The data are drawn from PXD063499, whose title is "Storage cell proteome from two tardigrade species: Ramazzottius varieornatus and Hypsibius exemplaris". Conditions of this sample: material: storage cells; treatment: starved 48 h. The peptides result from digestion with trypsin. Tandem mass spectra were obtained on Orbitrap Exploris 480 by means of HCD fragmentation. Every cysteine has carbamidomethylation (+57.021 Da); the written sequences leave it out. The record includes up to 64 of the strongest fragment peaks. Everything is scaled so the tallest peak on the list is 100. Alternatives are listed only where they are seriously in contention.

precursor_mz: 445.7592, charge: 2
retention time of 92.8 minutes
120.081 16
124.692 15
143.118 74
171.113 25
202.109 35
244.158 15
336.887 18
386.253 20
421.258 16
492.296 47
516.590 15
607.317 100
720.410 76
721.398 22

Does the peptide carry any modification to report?
No reportable modification.

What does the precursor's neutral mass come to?
By the relation M = (m/z − 1.00728) × 2, M is 889.504 Da.

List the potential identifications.
1. GLIDAFVR (0.98)

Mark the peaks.
imm F at 120.081, a_2 at 143.118, b_2 at 171.113, y_3 at 421.258, y_4 at 492.296, y_5 at 607.317, y_6 at 720.410

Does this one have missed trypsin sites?
Count: 0.

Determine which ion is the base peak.
Peak at m/z 607.317, assigned y_5: the last 5 residues (DAFVR), charge 1+.

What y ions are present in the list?
y3, y4, y5 and y6.

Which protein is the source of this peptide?
ADP/ATP translocase (BV898_10547, A0A1W0WJC2, Hypsibius exemplaris), residues 53 to 60.